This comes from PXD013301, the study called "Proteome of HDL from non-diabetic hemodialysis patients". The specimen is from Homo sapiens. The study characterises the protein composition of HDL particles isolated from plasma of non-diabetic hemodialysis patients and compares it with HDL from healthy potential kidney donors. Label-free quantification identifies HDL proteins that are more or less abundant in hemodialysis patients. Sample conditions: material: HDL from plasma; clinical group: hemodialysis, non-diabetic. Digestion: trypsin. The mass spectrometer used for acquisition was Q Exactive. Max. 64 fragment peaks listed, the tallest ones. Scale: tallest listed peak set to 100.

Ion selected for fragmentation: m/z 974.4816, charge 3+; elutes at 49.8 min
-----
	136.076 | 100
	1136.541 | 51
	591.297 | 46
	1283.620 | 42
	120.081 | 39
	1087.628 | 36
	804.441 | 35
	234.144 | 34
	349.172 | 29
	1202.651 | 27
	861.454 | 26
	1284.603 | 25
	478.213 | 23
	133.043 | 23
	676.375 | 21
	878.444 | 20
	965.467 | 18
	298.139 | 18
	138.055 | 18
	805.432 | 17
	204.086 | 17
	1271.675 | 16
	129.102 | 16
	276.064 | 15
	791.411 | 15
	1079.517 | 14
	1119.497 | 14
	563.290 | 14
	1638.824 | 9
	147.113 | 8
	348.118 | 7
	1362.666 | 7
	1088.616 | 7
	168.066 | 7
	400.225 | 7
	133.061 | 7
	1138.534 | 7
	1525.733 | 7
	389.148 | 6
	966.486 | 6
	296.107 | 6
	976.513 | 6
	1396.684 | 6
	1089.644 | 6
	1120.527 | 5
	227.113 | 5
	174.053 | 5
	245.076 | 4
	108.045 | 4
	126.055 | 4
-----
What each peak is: 120.081 Imm-F, 129.102 y1-H2O, 133.043 Imm-C(cam), 136.076 Imm-Y, 147.113 y1, 234.144 y2, 245.076 int. ED, 276.064 int. DC(+57.02), 349.172 y3, 389.148 int. IDC(+57.02), 400.225 b3, 478.213 y4, 563.290 b4, 591.297 y5, 676.375 b5, 791.411 y7, 804.441 b6, 861.454 b7, 878.444 y8, 965.467 y9, 1079.517 y10, 1087.628 b9, 1136.541 y11, 1202.651 b10, 1283.620 y12, 1362.666 b11, 1396.684 y13, 1525.733 b12, 1638.824 b13
Call: (+57.02)-SRVYLQGLIDC(+57.02)YLFGNSSTVLEDSK (60%)
Observed mass: 2920.423 Da